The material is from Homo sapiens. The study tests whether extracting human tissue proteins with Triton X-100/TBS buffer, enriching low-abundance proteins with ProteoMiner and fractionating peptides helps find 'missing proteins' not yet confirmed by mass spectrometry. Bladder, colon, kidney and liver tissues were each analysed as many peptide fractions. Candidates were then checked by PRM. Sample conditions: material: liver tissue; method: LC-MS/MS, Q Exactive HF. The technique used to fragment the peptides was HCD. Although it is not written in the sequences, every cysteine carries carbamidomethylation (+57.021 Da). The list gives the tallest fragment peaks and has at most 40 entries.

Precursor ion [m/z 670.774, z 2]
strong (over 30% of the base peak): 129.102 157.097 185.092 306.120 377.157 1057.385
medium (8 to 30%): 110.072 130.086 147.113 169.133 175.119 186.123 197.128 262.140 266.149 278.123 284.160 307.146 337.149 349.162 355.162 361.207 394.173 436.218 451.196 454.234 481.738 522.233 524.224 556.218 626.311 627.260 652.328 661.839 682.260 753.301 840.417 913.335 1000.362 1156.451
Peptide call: SPVGSCACAGSCK (high, 99%)
Formula: C50H85N17O20S3 | Calculated mass: 1339.5319 Da | Matched intensity: 67% | Bonds covered: 12 of 12 | Species: Homo sapiens | Stretches of unproven order: none
Fragment matches: 129.102 = y1-H2O | 130.086 = y1-NH3 | 147.113 = y1 | 157.097 = a2 | 169.133 = PV-CO internal | 185.092 = b2 | 197.128 = PV internal | 266.149 = b3-H2O | 284.160 = b3 | 307.146 = y2 | 377.157 = y7^2 | 394.173 = y3 | 451.196 = y4 | 522.233 = y5 | 627.260 = y12^2 | 682.260 = y6 | 753.301 = y7 | 913.335 = y8 | 1000.362 = y9 | 1057.385 = y10 | 1156.451 = y11